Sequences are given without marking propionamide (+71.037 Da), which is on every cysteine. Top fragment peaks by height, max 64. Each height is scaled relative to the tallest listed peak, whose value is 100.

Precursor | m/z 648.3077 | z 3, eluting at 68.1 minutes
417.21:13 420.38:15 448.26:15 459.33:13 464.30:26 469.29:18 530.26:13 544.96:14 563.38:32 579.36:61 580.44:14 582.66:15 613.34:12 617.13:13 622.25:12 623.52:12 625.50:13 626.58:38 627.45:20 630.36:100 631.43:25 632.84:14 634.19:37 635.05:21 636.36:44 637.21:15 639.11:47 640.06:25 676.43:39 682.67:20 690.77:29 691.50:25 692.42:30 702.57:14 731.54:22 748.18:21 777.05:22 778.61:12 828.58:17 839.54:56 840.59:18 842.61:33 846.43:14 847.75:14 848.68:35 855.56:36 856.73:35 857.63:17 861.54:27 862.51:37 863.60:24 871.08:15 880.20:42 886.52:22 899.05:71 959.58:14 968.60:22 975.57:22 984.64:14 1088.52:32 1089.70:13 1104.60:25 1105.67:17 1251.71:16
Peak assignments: b6 630.36 | b16²⁺ 899.05 | y5 579.36 | y15²⁺ 880.20 | b11²⁺ 626.58 | y7 855.56 | b15²⁺ 842.61 | b10 1088.52 | y6 692.42 | y4 464.30 | b6 13C 631.43 | b13-H2O²⁺ 731.54 | b11 1251.71 | y8 984.64 | y5 13C 580.44 | b8 846.43 | b9 959.58 | b10²⁺ 544.96 | b10 13C 1089.70 | b6-NH3 613.34
Best match: AIEQGMSEIEYLDGM[Oxidation]IK, leaning, 80%; else AIEQGM[Oxidation]SEIEYLDGMIK, doubtful, 20%
Positional isomers that this scan does not fully resolve.
Organism: Clostridioides difficile

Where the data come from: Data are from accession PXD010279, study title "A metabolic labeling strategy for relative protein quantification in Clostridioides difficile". Species: Clostridioides difficile 630. The sample: strain: 630Δerm; material: cells; extract: cytosolic protein fraction; medium: brain heart infusion (BHI) complex medium; time: late exponential phase; internal standard: 15N-labelled cells grown on 15N-CDCM. The proteins were cleaved with trypsin. Note that the data were acquired on LTQ Orbitrap Velos with CID fragmentation. Low-resolution MS/MS; allow 0.5 m/z on fragment masses.